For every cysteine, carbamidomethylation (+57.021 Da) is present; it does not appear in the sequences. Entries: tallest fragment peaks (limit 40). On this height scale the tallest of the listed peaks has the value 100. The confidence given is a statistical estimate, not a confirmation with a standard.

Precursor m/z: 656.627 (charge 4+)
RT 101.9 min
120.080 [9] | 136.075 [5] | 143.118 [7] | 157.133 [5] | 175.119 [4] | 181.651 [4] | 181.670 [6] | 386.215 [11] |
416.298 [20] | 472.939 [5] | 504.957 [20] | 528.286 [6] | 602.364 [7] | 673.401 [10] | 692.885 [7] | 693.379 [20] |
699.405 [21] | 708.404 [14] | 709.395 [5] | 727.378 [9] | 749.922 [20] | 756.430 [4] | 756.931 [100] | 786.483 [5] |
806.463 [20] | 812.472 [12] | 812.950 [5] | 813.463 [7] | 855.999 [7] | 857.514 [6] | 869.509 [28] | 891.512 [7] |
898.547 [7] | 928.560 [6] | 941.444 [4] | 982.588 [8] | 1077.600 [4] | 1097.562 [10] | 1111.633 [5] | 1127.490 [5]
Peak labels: 756.931 y14^2 | 869.509 b9 | 699.405 b7 | 504.957 y14^3 | 416.298 y3 | 708.404 y13^2 | 673.401 y6 | 982.588 b10 | 602.364 y5 | 928.560 y9 | 857.514 y8 | 812.950 y15-NH3^2 | 1111.633 b11 | 136.075 imm. Y | 786.483 y7
Proposed sequence: KIIESGAIGLEPPLNYAALAADIRK (high)
Intensity explained: 56%; Precursor neutral mass: 2622.479 Da

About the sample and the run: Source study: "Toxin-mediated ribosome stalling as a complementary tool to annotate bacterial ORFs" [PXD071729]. The analysed material came from Mycobacterium tuberculosis H37Rv. For digestion, trypsin was used. Spectra were acquired on Orbitrap Eclipse.